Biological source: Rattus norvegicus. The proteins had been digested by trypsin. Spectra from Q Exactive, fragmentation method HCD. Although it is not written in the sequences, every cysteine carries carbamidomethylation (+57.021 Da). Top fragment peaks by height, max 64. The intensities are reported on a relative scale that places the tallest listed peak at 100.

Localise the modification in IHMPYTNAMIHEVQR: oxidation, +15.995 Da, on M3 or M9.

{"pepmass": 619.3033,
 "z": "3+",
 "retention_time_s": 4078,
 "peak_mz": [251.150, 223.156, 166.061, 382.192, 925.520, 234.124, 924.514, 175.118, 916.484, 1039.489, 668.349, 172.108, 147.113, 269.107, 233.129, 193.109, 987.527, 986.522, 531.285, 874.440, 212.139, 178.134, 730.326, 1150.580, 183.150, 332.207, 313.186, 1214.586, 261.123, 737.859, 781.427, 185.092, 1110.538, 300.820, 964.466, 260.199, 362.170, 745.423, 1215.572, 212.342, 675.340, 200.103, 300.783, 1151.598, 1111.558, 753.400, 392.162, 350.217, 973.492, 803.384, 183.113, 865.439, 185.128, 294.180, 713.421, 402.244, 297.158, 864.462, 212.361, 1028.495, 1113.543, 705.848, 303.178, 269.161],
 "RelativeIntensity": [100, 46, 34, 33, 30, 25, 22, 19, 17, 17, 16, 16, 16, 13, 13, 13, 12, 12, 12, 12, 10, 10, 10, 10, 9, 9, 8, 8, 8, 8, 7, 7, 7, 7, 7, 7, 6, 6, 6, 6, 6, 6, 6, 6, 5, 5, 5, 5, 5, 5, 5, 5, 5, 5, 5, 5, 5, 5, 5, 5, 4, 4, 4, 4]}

b3 at 382.192, y12²⁺ at 737.859 and y10 at 1214.586 will fit M9 but will not fit M3. The modified residue is M9: IHMPYTNAM[Oxidation]IHEVQR.

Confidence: 99%
Peaks accounted for: b2 251.15 | a2 223.16 | b3 382.19 | y1 175.12 | y5 668.35 | y4 531.29 | y10 1214.59 | y12²⁺ 737.86 | y6 781.43 | internal PYT 362.17 | internal MPY 392.16 | y13²⁺ 803.38 | y3 402.24 | y7-CH4SO 864.46 | y9 1113.54 | y2 303.18